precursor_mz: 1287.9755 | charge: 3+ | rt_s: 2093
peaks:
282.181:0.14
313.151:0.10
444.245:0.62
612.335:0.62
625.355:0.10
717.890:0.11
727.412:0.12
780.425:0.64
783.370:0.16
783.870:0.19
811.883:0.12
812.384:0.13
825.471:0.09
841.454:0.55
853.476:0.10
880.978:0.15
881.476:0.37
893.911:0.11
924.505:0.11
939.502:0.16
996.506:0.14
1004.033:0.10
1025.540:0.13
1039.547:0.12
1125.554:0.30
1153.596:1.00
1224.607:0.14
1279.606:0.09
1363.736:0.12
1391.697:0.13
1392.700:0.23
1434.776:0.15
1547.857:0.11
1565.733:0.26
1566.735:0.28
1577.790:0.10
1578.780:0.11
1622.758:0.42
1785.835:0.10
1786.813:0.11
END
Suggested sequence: ALRVESANPSQPLALTEVEAYGPEDVEDTPAPAPAEK - good, 90%
Formula: C168H265N43O61
Precursor mass error: +2.3 ppm
Matched intensity: 81%
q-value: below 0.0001
Protein match: Serine/threonine protein kinase (Amuc_0196, B2UM91)
Residues: 511-547
Species: Akkermansia muciniphila
Observed mass: 3860.905 Da
Assigned peaks:
ion	m/z
internal-PLA	282.181
internal-PSQ	313.151
y4	444.245
y6	612.335
internal-PLALTE	625.355
b14^2+	717.890
b7	727.412
y8	780.425
y15^2+	783.370
y15^2+ iso1	783.870
y16^2+	811.883
y16^2+ iso1	812.384
b8	841.454
y9	881.476
y10	996.506
b10	1025.540
y11	1125.554
b11	1153.596
y12	1224.607
b13	1363.736
b14	1434.776
b15	1547.857
y15	1565.733
y15 iso1	1566.735
y16	1622.758
y17	1785.835

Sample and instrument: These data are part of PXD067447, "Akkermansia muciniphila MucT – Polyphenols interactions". The biological source of the sample is Akkermansia muciniphila ATCC BAA-835. The peptides result from digestion with trypsin. Acquired on Orbitrap Exploris 480 with HCD.